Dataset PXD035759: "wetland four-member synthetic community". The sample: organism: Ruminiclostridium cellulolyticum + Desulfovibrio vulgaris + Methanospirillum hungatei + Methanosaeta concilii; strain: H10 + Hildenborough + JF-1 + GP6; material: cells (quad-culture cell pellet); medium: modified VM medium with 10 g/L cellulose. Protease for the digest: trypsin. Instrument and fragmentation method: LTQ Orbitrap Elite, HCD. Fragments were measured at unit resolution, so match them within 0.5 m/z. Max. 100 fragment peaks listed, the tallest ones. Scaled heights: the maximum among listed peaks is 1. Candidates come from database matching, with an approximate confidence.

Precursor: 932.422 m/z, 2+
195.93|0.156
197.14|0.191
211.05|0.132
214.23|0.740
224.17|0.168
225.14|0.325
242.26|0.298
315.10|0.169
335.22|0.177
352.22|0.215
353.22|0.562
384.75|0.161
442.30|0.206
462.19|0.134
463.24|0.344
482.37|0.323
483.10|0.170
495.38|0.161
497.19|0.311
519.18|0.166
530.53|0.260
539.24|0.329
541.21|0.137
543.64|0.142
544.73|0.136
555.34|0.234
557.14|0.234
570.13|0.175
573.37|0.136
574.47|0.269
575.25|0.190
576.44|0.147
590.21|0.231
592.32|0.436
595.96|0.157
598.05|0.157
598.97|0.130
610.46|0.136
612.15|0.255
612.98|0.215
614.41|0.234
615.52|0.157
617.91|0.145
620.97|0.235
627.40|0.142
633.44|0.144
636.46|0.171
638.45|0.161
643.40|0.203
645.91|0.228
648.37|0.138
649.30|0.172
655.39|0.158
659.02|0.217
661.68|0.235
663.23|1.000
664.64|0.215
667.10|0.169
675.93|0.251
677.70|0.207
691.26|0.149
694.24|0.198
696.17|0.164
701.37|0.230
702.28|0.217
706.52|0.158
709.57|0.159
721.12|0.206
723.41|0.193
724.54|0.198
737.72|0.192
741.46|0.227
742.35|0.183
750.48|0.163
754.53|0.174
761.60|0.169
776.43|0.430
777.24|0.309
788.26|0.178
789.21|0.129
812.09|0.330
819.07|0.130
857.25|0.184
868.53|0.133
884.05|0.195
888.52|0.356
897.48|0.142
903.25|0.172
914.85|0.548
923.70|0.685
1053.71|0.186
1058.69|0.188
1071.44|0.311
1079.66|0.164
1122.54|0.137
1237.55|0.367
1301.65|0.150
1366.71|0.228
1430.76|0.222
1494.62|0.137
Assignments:
335.22 y3 +NSD
463.24 y4 +K
592.32 y5 +E
663.23 y6 +A
776.43 y7 +L
1122.54 y10 +M(ox)QA
1237.55 y11 +D
1494.62 y14 +EGA
812.09 y15^2 +Q
868.53 y16^2 +I
242.26 b2 +QI
627.40 b6
742.35 b7 +D
224.17 b2-18
225.14 b2-17
352.22 b3-18
353.22 b3-17
539.24 b5-17
1071.44 b10-17
214.23 a2
923.70 precursor-18^2
Peptide call: QIQEGADM(ox)QALAEKNSD
Assignment confidence: very strong, 99%
Calculated mass: 1862.8316 Da
Matched intensity: 33%
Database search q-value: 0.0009
Species: Ruminiclostridium cellulolyticum
Neutral mass: 1862.829 Da
Termini: one end was not made by the enzyme
Residues whose order the peaks leave open: E4-A6, M8-A10, N15-D17